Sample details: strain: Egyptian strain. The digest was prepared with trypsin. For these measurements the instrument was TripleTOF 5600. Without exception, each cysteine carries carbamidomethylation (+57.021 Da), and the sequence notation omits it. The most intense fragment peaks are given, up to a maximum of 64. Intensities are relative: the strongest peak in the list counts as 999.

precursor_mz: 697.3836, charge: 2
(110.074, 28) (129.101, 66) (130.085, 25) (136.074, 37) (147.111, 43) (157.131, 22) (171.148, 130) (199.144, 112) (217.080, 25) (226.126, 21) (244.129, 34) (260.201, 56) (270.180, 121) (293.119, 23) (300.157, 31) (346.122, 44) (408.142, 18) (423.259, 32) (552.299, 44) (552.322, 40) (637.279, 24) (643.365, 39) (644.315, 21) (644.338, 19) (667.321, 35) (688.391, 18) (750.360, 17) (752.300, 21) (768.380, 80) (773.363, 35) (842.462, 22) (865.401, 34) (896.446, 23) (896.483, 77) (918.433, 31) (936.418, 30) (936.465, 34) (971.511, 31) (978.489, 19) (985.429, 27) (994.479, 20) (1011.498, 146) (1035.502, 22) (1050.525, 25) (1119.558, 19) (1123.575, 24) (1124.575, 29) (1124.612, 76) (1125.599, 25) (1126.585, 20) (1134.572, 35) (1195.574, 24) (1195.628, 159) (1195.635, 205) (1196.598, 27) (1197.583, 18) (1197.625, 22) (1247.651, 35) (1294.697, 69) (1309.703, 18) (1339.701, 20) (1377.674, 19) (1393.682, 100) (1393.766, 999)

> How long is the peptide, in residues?
Residue count: 12.

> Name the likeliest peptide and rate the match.
#1 VVALDKTDEYLK, 99%

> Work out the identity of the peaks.
y1 +K = 147.111, y2 +L = 260.201, y3 +Y = 423.259, y4 +E = 552.299, y5 +D = 667.321, y6 +T = 768.380, y7 +K = 896.483, y8 +D = 1011.498, y9 +L = 1124.575, y10 +A = 1195.628, y11 +V = 1294.697, b2 +VV = 199.144, b3 +A = 270.180, b8 = 842.462, b9 +E = 971.511, b10 +Y = 1134.572, b11 +L = 1247.651, y1-H2O = 129.101, y1-NH3 = 130.085, y6-H2O = 750.360, y8-NH3 = 994.479, a2 = 171.148, int(ALD) = 300.157, int(TDE) = 346.122, int(DEY) = 408.142, imm. Y = 136.074

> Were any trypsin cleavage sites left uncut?
1, located after K6.

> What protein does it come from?
Catechol O-methyltransferase domain-containing protein 1 (COMTD1_6, A0A922IMG2), residues 98 to 109; number of other genes with the same peptide: 2.

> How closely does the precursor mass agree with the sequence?
The error is +1.9 ppm relative to the theoretical m/z of 697.3823.